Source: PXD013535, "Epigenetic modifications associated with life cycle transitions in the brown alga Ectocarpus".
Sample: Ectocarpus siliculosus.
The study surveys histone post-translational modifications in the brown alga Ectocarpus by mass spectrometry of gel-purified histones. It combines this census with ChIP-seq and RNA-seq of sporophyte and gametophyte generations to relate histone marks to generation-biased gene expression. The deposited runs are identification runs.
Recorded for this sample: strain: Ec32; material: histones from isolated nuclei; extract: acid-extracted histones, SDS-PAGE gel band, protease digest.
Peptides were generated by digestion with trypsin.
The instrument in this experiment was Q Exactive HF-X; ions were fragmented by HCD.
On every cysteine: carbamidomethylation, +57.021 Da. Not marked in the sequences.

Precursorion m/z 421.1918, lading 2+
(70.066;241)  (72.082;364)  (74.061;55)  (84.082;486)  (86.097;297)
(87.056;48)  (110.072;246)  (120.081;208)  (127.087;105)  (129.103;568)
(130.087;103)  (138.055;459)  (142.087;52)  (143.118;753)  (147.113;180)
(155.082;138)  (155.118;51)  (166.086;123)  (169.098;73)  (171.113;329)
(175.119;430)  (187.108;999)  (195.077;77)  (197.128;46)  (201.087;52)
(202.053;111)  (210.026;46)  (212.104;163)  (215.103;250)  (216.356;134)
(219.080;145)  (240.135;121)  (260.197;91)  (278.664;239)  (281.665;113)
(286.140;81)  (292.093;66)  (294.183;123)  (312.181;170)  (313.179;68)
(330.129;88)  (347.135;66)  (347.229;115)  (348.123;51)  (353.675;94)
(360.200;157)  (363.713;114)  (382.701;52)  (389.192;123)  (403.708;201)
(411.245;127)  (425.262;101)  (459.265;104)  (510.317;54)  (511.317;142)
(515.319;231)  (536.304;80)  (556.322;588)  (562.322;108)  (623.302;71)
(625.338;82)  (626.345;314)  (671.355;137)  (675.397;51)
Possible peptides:
1. AM(+15.99)EAEKF, good, 90%
Mods: oxidation on M2
Elemental formula: C36H56N8O13S
Monoisotopic mass: 840.3688 Da
Explained intensity: 13%
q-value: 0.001
Protein: TCTP domain-containing protein (Esi_0134_0028, D7FJI8)
Location: 171-177
Measured neutral mass: 840.369 Da
Fragment matches: 166.09 (y1); 294.18 (y2); 623.30 (y5); 219.08 (b2); 348.12 (b3); 155.08 (b2-CH4SO); 389.19 (prec-CH4SO²⁺); 84.08 (immonium K-NH3); 120.08 (immonium F)